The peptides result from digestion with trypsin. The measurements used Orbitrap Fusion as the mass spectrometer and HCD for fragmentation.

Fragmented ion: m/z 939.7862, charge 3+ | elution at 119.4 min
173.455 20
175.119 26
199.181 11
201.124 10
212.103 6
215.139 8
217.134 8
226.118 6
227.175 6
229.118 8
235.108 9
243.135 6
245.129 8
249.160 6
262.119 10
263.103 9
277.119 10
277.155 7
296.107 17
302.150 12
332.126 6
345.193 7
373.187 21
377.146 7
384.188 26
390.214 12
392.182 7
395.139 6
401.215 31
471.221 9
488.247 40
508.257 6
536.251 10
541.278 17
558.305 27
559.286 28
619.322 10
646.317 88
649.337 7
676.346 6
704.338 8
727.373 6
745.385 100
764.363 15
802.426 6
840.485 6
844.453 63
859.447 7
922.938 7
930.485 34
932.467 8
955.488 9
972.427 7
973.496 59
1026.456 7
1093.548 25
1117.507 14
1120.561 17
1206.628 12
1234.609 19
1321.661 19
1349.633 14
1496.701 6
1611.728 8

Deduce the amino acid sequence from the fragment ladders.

The precursor appears at m/z 939.7862 with charge 3+; its neutral mass is 2816.337 Da.

The y series goes from the C-terminus, and its starting value is water plus a proton (19.018):
y1 175.119: +156.101 = R
y3 401.215: +226.096 = a gap (could be E + P, in either order)
y4 488.247: +87.032 = S
y5 559.286: +71.039 = A
y6 646.317: +87.031 = S
y7 745.385: +99.068 = V
y8 844.453: +99.068 = V
y9 973.496: +129.043 = E
y10 1120.561: +147.065 = F
y11 1234.609: +114.048 = N
y12 1349.633: +115.024 = D
y13 1496.701: +147.068 = F
y14 1611.728: +115.027 = D
MH+ exceeds the last y ion by 1205.62, corresponding to residues not identified by this step

With a proton (1.007) as the starting point, the b ladder from the N-terminus reads:
b 390.214: +389.207 = residues not identified by this step
b 558.305: +168.091 = a gap (could be A + P, in either order)
b 802.426: +244.121 = a gap (could be F + P, or L/I + M, in either order)
b 859.447: +57.021 = G
b 930.485: +71.038 = A
b 1093.548: +163.063 = Y
b 1206.628: +113.080 = L/I
b 1321.661: +115.033 = D

Putting the steps together: [389.207 Da][168.091 Da][244.121 Da]GAYLDFDNFEVVSAS[226.096 Da]R. This is not a full sequence. L stands for leucine or isoleucine, which have the same mass.

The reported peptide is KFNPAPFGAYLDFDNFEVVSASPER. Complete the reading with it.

Gap 389.207 -> KFN (389.206)
Gap 168.091 -> PA (168.090)
Gap 244.121 -> PF (244.121)
Gap 226.096 -> PE (226.095)
The whole peptide comes to 2816.345 Da, against 2816.337 measured.

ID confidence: firm, 99%
Assigned peaks:
175.12 → y1
201.12 → internal-LD-CO
212.10 → internal-NP
217.13 → internal-PF-CO
229.12 → internal-LD
235.11 → internal-AY
245.13 → internal-PF
249.16 → internal-YL-CO
262.12 → internal-FN
263.10 → internal-DF
277.12 → internal-FE
277.16 → internal-YL
302.15 → internal-PFG
373.19 → b3-NH3
377.15 → internal-FDN
384.19 → y3-NH3
390.21 → b3
392.18 → internal-YLD
401.22 → y3
471.22 → y4-NH3
488.25 → y4
536.25 → internal-PFGAY
541.28 → b5-NH3
558.31 → b5
559.29 → y5
646.32 → y6
649.34 → internal-PFGAYL
727.37 → y7-H2O
745.39 → y7
802.43 → b7
844.45 → y8
859.45 → b8
922.94 → b16++
930.49 → b9
955.49 → y9-H2O
973.50 → y9
1093.55 → b10
1120.56 → y10
1206.63 → b11
1234.61 → y11
1321.66 → b12
1349.63 → y12
1496.70 → y13
1611.73 → y14